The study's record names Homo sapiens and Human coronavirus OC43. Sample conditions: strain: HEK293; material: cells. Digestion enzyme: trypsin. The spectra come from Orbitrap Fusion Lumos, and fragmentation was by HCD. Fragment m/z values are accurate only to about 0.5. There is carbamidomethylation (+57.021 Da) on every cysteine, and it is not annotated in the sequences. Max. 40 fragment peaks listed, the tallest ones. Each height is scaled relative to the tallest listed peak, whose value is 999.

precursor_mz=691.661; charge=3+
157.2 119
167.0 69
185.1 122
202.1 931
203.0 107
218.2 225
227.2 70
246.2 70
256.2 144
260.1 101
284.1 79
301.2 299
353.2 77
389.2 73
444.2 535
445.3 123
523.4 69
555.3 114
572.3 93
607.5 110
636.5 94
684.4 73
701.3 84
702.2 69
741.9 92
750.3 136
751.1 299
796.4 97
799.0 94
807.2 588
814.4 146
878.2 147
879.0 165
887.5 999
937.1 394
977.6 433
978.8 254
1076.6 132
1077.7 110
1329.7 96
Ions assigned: 185.1 b2-NH3 | 202.1 b2 | 218.2 y2 | 284.1 b3-NH3 | 301.2 b3 | 444.2 y4 | 445.3 y4 isotope | 555.3 y5-NH3 | 572.3 y5 | 607.5 y10 2+ | 701.3 y6 | 750.3 y13 2+ | 796.4 y7-H2O | 807.2 y14 2+ | 814.4 y7 | 878.2 y15-H2O 2+ | 977.6 y8 | 978.8 y8 isotope | 1076.6 y9 | 1077.7 y9 isotope
Candidates:
- SNVCIN[Deamidated]GNHVYLEQPEAK (0.80)
- SNVCINGN[Deamidated]HVYLEQPEAK (0.15)
Localization is not certain.
Protein's organism: Homo sapiens
Observed mass: 2071.961 Da